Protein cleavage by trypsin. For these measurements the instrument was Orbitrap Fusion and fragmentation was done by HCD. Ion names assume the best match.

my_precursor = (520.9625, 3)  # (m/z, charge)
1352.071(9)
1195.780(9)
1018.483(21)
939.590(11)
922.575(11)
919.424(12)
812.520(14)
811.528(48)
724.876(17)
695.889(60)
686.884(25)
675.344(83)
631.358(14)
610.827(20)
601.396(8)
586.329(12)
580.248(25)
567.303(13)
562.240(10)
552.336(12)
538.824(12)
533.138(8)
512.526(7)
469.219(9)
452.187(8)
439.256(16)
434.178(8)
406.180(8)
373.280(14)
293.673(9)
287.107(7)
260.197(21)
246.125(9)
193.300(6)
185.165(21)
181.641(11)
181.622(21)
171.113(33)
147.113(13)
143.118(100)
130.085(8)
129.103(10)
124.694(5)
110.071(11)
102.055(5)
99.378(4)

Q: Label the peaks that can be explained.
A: 147.113 -> y1 +K; 260.197 -> y2 +L; 373.280 -> y3 +I; 601.396 -> y5 +EV; 811.528 -> y7 +PI; 939.590 -> y8 +Q; 538.824 -> y9^2 +H; 695.889 -> y12^2 +ENA; 171.113 -> b2 +AV; 129.103 -> y1-H2O; 130.085 -> y1-NH3; 686.884 -> y12-H2O^2; 143.118 -> a2; 439.256 -> int(PIEV); 452.187 -> int(ENAH); 552.336 -> int(PIEVI); 102.055 -> imm(E); 110.071 -> imm(H)

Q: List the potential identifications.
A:
1. AVENAHQPIEVILK: near certain

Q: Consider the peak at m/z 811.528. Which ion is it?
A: The signal at m/z 811.528 is annotated y7: the last 7 residues (PIEVILK), charge 1+.

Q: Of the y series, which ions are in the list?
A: y1, y2, y3, y5, y7, y8, y9 and y12.